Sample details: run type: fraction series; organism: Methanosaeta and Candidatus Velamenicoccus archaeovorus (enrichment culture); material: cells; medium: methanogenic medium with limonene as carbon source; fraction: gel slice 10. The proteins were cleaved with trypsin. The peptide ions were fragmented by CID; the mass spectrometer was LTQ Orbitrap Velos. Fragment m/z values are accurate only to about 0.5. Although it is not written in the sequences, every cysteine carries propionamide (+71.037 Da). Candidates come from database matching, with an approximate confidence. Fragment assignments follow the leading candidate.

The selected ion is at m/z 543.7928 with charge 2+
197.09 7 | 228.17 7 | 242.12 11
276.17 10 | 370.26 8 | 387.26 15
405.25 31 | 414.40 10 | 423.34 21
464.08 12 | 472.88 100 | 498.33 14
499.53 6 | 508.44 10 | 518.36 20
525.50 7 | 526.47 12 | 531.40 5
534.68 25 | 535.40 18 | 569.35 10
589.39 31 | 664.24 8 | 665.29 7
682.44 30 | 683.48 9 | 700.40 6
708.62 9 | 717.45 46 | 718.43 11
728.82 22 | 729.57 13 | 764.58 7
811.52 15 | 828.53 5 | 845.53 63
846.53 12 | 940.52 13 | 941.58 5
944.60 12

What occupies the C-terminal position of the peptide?
Lysine (K).

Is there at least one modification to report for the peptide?
None.

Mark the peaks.
242.12 b3; 276.17 y2; 370.26 b4; 387.26 y3-H2O; 405.25 y3; 414.40 y7-H2O 2+; 423.34 y7 2+; 472.88 y8 2+; 498.33 b5; 499.53 b5 13C; 508.44 y9 2+; 518.36 y4; 534.68 parent-H2O 2+; 569.35 b6; 589.39 y5; 682.44 b7; 683.48 b7 13C; 700.40 y6-NH3; 717.45 y6; 718.43 y6 13C; 811.52 b8; 828.53 y7-NH3; 845.53 y7; 846.53 y7 13C; 940.52 b9; 941.58 b9 13C; 944.60 y8

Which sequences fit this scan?
AAVQQALEEK
How sure: confident, 99%
Competing matches: none

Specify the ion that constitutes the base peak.
The signal at m/z 472.88 is annotated y8 2+: the last 8 residues (VQQALEEK), charge 2+.

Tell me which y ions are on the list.
y2, y3, y4, y5, y6, y7, y8 and y9.